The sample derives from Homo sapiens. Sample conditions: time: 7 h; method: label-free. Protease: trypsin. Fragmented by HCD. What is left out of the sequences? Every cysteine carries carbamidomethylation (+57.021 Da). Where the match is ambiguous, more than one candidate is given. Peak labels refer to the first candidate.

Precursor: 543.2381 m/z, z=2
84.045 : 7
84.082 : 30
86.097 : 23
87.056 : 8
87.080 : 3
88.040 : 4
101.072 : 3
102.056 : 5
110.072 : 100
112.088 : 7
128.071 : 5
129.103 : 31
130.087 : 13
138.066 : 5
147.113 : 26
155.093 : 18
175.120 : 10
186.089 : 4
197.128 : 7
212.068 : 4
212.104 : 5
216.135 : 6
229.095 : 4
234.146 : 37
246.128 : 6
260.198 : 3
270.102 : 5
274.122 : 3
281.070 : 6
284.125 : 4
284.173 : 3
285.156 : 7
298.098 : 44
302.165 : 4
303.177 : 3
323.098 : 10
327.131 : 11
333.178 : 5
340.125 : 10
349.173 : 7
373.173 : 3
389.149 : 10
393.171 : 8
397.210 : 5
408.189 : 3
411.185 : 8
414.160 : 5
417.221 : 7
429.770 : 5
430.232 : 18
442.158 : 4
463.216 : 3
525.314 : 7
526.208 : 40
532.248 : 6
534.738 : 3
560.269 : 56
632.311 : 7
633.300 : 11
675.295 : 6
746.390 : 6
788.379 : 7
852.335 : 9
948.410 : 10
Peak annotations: 147.113 (y1+ +K) | 234.146 (y2+ +S) | 349.173 (y3+ +D) | 463.216 (y4+ +N) | 560.269 (y5+ +P) | 675.295 (y6+ +D) | 788.379 (y7+ +I) | 948.410 (y8+ +C) | 298.098 (b2+ +HC) | 411.185 (b3+ +I) | 526.208 (b4+ +D) | 852.335 (b7+ +PND) | 129.103 (y1-H2O+) | 130.087 (y1-NH3+) | 216.135 (y2-H2O+) | 393.171 (b3-H2O+) | 270.102 (a2+) | 212.104 (PN internal) | 246.128 (CI-CO internal) | 274.122 (CI internal) | 327.131 (DPN internal) | 389.149 (CID internal) | 442.158 (DPND internal) | 84.082 (immonium K-NH3) | 86.097 (immonium L/I) | 87.056 (immonium N) | 88.040 (immonium D) | 110.072 (immonium H)
Likeliest peptide: HCIDPNDSK (confidence 99%)
Mods: only the fixed ones
Elemental formula: C43H68N14O17S
Monoisotopic mass: 1084.4608 Da
Mass error: +0.8 ppm
Backbone bonds with an ion: 8 of 8
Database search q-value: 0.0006
Observed mass: 1084.462 Da
Residues the ladder does not order: none